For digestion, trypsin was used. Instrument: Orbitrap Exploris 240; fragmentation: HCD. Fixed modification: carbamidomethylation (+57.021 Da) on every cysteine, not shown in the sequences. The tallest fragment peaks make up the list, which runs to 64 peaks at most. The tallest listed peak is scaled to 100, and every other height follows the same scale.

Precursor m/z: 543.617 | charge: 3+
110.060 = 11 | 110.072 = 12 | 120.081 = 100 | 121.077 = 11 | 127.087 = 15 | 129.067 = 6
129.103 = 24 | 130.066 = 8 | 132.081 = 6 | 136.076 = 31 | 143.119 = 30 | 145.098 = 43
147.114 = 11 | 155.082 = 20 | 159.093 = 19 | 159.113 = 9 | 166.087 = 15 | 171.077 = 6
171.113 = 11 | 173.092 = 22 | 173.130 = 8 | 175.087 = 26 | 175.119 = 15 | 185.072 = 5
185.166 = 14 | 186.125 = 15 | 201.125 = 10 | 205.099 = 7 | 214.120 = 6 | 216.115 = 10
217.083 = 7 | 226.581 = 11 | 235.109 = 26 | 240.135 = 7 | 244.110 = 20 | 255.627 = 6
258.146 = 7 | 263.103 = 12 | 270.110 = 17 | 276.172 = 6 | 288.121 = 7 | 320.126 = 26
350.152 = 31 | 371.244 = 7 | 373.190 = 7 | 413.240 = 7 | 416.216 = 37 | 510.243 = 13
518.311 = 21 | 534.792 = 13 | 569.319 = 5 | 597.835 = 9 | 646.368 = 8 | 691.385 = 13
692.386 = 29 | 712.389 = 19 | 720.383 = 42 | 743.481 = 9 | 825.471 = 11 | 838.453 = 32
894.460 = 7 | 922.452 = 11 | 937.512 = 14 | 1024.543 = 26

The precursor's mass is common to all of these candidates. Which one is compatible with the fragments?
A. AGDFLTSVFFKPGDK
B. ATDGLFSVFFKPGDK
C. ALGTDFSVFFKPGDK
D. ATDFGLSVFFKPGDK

D.

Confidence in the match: near certain
Fragment assignments:
mz,ion
120.081,immonium F
129.103,y1-H2O
145.098,a2
147.114,y1
155.082,b2-H2O
173.092,b2
240.135,int GLS-H2O
258.146,int GLS
270.110,b3-H2O
288.121,b3
320.126,int DFG
416.216,y4
569.319,y10²⁺
597.835,y11²⁺
691.385,y6
838.453,y7
937.512,y8
1024.543,y9